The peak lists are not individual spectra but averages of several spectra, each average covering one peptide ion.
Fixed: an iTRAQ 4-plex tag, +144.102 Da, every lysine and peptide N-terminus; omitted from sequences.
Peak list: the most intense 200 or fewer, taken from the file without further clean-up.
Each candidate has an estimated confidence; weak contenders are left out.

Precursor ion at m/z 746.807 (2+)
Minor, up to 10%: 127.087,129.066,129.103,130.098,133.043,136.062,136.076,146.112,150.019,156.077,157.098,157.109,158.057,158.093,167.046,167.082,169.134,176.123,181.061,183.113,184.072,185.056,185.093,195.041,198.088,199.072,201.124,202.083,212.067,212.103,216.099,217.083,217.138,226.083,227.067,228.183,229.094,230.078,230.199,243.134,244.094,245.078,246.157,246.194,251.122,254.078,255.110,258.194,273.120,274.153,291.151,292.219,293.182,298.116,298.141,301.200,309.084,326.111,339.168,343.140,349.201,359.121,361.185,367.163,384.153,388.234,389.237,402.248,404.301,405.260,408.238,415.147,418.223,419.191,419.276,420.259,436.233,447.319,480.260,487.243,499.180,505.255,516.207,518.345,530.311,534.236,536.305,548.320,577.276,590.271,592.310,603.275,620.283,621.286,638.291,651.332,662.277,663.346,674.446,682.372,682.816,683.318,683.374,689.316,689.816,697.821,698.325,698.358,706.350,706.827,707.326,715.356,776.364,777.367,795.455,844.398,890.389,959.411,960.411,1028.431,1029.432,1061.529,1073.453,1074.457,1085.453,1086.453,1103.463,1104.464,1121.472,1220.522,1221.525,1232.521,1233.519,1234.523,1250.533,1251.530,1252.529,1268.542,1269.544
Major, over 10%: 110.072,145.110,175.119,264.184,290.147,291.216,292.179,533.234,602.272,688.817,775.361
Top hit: FGSS(ph)DIENEDR, probability 95%
Mods: phosphorylation on S4 | Share of listed intensity explained: 47% | Backbone bonds with an ion: 10 of 10 | Order taken from the database: none
Annotation: 145.110 -> intact tag, 146.112 -> intact tag isotope, 157.109 -> y1-H2O, 158.093 -> y1-NH3, 175.119 -> y1, 176.123 -> y1 isotope, 264.184 -> a1, 273.120 -> y2-NH3, 290.147 -> y2, 291.151 -> y2 isotope, 292.179 -> b1, 293.182 -> b1 isotope, 349.201 -> b2, 359.121 -> internal-NED, 408.238 -> a3, 418.223 -> b3-H2O, 419.191 -> y3, 436.233 -> b3, 505.255 -> b4-H3PO4, 516.207 -> y4-NH3, 533.234 -> y4, 534.236 -> y4 isotope, 620.283 -> b5-H3PO4, 621.286 -> b5-H3PO4 isotope, 662.277 -> y5, 697.821 -> parent-H3PO4^2, 698.325 -> parent-H3PO4^2 isotope, 775.361 -> y6, 776.364 -> y6 isotope, 777.367 -> y6 2nd isotope, 890.389 -> y7, 959.411 -> y8-H3PO4, 960.411 -> y8-H3PO4 isotope, 1103.463 -> y10-H3PO4, 1104.464 -> y10-H3PO4 isotope, 1220.522 -> b10-H3PO4, 1221.525 -> b10-H3PO4 isotope

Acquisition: Taxonomy: Plasmodium falciparum. The technique used to fragment the peptides was HCD.